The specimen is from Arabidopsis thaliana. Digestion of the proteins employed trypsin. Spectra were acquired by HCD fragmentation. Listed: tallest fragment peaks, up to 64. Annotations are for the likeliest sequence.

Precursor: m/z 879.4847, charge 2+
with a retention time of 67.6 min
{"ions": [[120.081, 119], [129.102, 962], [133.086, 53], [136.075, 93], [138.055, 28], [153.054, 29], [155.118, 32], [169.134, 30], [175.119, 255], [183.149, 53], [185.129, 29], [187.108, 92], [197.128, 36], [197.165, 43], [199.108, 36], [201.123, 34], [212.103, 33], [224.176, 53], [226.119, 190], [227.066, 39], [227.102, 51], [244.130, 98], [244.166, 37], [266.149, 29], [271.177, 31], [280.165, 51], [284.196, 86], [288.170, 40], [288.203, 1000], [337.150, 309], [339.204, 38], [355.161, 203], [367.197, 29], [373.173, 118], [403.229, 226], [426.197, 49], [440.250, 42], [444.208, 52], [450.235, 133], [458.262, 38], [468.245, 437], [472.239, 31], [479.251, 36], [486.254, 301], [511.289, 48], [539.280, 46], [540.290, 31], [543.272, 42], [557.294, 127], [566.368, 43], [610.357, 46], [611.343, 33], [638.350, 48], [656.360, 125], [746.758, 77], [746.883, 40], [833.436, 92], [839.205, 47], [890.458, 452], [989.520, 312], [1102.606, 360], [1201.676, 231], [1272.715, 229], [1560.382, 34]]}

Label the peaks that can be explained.
288.203 = y2+ | 890.458 = y8+ | 468.245 = b4-H2O+ | 1102.606 = y10+ | 989.520 = y9+ | 486.254 = b4+ | 175.119 = y1+ | 1201.676 = y11+ | 1272.715 = y12+ | 403.229 = y3+ | 355.161 = b3-H2O+ | 557.294 = b5+ | 656.360 = b6+ | 373.173 = b3+ | 244.130 = int DK | 833.436 = y7+ | 284.196 = int IAV | 638.350 = b6-H2O+ | 539.280 = b5-H2O+ | 227.066 = b2-H2O+ | 458.262 = a4+ | 271.177 = y2-NH3+ | 185.129 = int IA

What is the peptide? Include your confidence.
EDKIAVLVGTITDDLR, high

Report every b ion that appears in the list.
b3, b4, b5 and b6.